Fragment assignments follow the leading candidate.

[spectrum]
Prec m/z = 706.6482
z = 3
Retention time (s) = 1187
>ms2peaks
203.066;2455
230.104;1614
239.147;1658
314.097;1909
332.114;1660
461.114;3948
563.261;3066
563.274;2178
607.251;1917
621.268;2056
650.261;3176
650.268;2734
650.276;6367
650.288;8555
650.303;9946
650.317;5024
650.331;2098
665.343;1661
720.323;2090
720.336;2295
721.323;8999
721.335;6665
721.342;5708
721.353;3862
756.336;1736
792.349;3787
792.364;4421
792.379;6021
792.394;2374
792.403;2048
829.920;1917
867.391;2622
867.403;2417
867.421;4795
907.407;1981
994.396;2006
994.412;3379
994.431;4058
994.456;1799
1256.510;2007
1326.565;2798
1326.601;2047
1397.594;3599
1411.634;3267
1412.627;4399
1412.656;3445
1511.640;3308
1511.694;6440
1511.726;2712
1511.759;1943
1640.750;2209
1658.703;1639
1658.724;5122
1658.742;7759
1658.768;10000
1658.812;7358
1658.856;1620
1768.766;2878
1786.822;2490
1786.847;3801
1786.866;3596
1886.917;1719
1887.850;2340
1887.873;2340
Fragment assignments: y(4) at 563.261, y(5) +S at 650.288, y(6) +A at 721.335, y(7) +A at 792.364, y(8) +D at 907.407, y(9) +S at 994.431, y(11) +FD at 1256.510, y(12) +R at 1412.627, y(13) +V at 1511.694, y(13)^2 at 756.336, y(14) +F at 1658.768, y(15) +Q at 1786.822, y(16) +T at 1887.873, b(3) +DDT at 332.114, b(5) +QF at 607.251, b(11) at 1326.565, b(12) +A at 1397.594, y(14)-H2O at 1640.750, b(3)-H2O at 314.097, a(2) at 203.066
Putative IDs:
#1 DDTQFVRFDSDAASQRME 0.99
Molecular formula: C87H132N26O34S
Precursor mass error: +5.1 ppm
Share of listed intensity explained: 33%
Bonds covered: 12 of 17
Measured neutral mass: 2116.923 Da

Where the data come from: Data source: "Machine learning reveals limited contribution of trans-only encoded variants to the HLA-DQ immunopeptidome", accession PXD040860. The sample was taken from Homo sapiens. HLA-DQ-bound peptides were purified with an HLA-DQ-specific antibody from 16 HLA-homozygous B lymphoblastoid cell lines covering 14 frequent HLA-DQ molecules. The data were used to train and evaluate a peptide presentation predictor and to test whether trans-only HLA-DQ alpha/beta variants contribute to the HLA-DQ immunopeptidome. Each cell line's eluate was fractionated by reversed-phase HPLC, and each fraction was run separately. Sample conditions: run type: fraction series; strain: IHW09031; material: HLA-homozygous B lymphoblastoid cells; medium: RPMI with 15% fetal bovine serum and sodium pyruvate; extract: HLA-DQ-bound peptides (SPVL3 antibody affinity eluate); fraction: RP-HPLC fraction 21. Protease digestion: not performed. Note that the instrument was TripleTOF 5600.